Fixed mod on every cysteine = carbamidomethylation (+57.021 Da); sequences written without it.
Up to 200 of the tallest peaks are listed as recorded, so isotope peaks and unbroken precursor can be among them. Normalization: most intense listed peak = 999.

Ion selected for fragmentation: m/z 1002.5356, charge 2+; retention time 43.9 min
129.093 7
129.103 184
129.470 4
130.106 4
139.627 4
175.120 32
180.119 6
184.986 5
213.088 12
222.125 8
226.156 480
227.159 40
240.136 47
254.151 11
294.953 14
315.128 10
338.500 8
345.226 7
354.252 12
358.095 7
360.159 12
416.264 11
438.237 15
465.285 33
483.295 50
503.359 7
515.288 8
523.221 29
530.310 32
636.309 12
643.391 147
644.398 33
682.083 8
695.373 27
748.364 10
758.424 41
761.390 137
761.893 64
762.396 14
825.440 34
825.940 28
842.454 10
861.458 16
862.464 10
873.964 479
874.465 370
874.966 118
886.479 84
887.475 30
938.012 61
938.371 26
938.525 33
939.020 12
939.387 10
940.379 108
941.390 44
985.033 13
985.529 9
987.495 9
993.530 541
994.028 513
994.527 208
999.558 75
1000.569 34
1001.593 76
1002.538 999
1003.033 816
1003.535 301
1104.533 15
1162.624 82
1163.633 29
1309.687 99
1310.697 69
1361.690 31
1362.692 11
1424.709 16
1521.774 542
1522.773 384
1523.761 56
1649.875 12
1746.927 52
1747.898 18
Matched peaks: y1 +R at 175.120, y3 +GL at 345.226, y4 +A at 416.264, y5 +N at 530.310, y6 +I at 643.391, y7 +D at 758.424, y8 +Q at 886.479, y9 +I at 999.558, y10 +Y at 1162.624, y11 +F at 1309.687, y12 +D at 1424.709, y13 +P at 1521.774, y13(2+) at 761.390, y14 +K at 1649.875, y14(2+) at 825.440, y15 +P at 1746.927, y15(2+) at 873.964, y16(2+) +K at 938.012, b4 at 483.295, b6 +PD at 695.373, b7 +F at 842.454, b11 at 1361.690, b2-18 at 240.136, b4-18 at 465.285, b8-18 at 987.495, prec-18(2+) at 993.530, prec(2+) at 1002.538, PD internal at 213.088, KP internal at 226.156, KPK internal at 354.252, PDF internal at 360.159, PKPD internal at 438.237, PDFY internal at 523.221, PDFYI internal at 636.309, KP internal M+1 at 227.159, y6 M+1 at 644.398, y13(2+) M+1 at 761.893, y13(2+) M+2 at 762.396, y14(2+) M+1 at 825.940, y15(2+) M+1 at 874.465, y15(2+) M+2 at 874.966, y8 M+1 at 887.475, prec-18(2+) M+1 at 994.028, prec-18(2+) M+2 at 994.527, y9 M+1 at 1000.569, prec(2+) M+1 at 1003.033, prec(2+) M+2 at 1003.535, y10 M+1 at 1163.633, y11 M+1 at 1310.697, b11 M+1 at 1362.692, y13 M+1 at 1522.773
Interpretation: EKPKPDFYIQDINAGLR, 0.99
Elemental formula: C91H142N24O27
Theoretical neutral mass: 2003.0476 Da
Precursor error: +4.5 ppm
Explained intensity: 91%
Source protein: tRNA:m(4)X modification enzyme TRM13 homolog (TRMT13, Q9NUP7)
Location: 83-99
Precursor neutral mass: 2003.057 Da
Order not shown by the fragments: G15-L16

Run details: The sample was taken from Homo sapiens. Proteolysis: trypsin. The experiment used HCD for fragmentation.